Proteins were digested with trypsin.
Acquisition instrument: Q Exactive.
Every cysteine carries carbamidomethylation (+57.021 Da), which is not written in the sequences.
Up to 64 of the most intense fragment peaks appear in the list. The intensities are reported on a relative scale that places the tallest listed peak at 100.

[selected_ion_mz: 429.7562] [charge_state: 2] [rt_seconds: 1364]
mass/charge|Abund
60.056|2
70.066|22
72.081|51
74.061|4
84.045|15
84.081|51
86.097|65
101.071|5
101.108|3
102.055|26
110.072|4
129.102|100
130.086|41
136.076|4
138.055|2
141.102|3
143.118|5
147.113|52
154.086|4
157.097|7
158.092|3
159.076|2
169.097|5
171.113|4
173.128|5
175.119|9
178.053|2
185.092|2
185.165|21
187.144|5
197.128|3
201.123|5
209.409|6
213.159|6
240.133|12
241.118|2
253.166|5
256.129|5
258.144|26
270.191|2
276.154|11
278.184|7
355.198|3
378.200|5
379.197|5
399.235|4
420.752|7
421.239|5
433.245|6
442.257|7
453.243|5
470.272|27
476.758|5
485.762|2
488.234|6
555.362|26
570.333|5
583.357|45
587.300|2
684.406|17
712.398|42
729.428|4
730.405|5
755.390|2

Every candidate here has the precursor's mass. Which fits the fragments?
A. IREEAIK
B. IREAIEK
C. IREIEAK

Answer: B (IREAIEK).

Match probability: 0.98
Assignments:
147.113 y1
276.154 y2
270.191 b2
399.235 b3
470.272 b4
583.357 b5
712.398 b6
129.102 y1-H2O
130.086 y1-NH3
258.144 y2-H2O
253.166 b2-NH3
453.243 b4-NH3
555.362 a5
684.406 a6
420.752 p-H2O 2+
421.239 p-NH3 2+
84.045 imm(E-H2O)
84.081 imm(K-NH3)
86.097 imm(L/I)
101.108 imm(K)
102.055 imm(E)